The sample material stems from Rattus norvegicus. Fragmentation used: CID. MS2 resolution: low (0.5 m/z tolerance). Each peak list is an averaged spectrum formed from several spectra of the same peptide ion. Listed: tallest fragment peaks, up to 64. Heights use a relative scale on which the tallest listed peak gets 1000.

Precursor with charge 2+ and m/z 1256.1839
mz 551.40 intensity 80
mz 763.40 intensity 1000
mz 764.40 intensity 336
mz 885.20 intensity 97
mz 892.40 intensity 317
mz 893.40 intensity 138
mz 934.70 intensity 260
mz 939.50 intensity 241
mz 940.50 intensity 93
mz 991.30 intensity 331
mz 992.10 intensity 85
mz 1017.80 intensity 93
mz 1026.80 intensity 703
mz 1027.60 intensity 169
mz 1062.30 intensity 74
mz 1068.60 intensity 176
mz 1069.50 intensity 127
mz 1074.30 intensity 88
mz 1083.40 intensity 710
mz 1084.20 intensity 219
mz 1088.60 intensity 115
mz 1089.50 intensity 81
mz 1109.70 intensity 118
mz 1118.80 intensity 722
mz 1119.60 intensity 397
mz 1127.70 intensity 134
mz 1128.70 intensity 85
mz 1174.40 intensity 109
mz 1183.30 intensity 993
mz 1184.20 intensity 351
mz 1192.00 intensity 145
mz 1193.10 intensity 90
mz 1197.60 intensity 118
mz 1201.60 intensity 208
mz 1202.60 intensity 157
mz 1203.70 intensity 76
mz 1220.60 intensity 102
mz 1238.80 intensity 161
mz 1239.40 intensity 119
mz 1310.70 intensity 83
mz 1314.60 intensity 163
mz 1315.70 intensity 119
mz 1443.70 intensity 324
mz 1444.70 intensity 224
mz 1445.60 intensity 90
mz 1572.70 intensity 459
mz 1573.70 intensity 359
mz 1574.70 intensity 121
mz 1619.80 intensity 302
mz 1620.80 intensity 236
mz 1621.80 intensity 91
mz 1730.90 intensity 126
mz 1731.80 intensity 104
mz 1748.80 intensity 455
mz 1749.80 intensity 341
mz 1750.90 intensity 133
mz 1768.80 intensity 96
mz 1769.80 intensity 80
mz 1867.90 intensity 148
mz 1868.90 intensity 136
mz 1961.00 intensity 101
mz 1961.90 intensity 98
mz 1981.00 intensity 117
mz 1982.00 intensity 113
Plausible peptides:
* AWRHPDEPVLLEEPVVLALAEK | almost certain, 99%
Modified residues: none
Molecular formula: C116H183N29O33
Cleavages seen: 15 of 21
Taxon: Rattus norvegicus
Residues the ladder does not order: R3-H4, P5-D6, P8-V9, P14-V15, L19-E21
Ions assigned:
mz 551.40 intensity 80 label b4
mz 763.40 intensity 1000 label b6
mz 764.40 intensity 336 label b6 isotope
mz 885.20 intensity 97 label ?
mz 892.40 intensity 317 label b7
mz 893.40 intensity 138 label b7 isotope
mz 934.70 intensity 260 label ?
mz 939.50 intensity 241 label y9
mz 940.50 intensity 93 label y9 isotope
mz 991.30 intensity 331 label b17++
mz 992.10 intensity 85 label ?
mz 1017.80 intensity 93 label ?
mz 1026.80 intensity 703 label b18++
mz 1027.60 intensity 169 label ?
mz 1062.30 intensity 74 label ?
mz 1068.60 intensity 176 label y10
mz 1069.50 intensity 127 label y10 isotope
mz 1074.30 intensity 88 label ?
mz 1083.40 intensity 710 label ?
mz 1084.20 intensity 219 label ?
mz 1088.60 intensity 115 label b9
mz 1089.50 intensity 81 label b9 isotope
mz 1109.70 intensity 118 label ?
mz 1118.80 intensity 722 label b20++ or y20-H2O++
mz 1119.60 intensity 397 label ?
mz 1127.70 intensity 134 label y20++
mz 1128.70 intensity 85 label ?
mz 1174.40 intensity 109 label ?
mz 1183.30 intensity 993 label b21++
mz 1184.20 intensity 351 label ?
mz 1192.00 intensity 145 label ?
mz 1193.10 intensity 90 label ?
mz 1197.60 intensity 118 label y11
mz 1201.60 intensity 208 label b10
mz 1202.60 intensity 157 label b10 isotope
mz 1203.70 intensity 76 label ?
mz 1220.60 intensity 102 label y21++
mz 1238.80 intensity 161 label ?
mz 1239.40 intensity 119 label ?
mz 1310.70 intensity 83 label y12
mz 1314.60 intensity 163 label b11
mz 1315.70 intensity 119 label b11 isotope
mz 1443.70 intensity 324 label b12
mz 1444.70 intensity 224 label b12 isotope
mz 1445.60 intensity 90 label ?
mz 1572.70 intensity 459 label b13
mz 1573.70 intensity 359 label b13 isotope
mz 1574.70 intensity 121 label ?
mz 1619.80 intensity 302 label y15
mz 1620.80 intensity 236 label y15 isotope
mz 1621.80 intensity 91 label ?
mz 1730.90 intensity 126 label y16-H2O
mz 1731.80 intensity 104 label y16-H2O isotope
mz 1748.80 intensity 455 label y16
mz 1749.80 intensity 341 label y16 isotope
mz 1750.90 intensity 133 label ?
mz 1768.80 intensity 96 label b15
mz 1769.80 intensity 80 label b15 isotope
mz 1867.90 intensity 148 label b16
mz 1868.90 intensity 136 label b16 isotope
mz 1961.00 intensity 101 label y18
mz 1961.90 intensity 98 label y18 isotope
mz 1981.00 intensity 117 label b17
mz 1982.00 intensity 113 label b17 isotope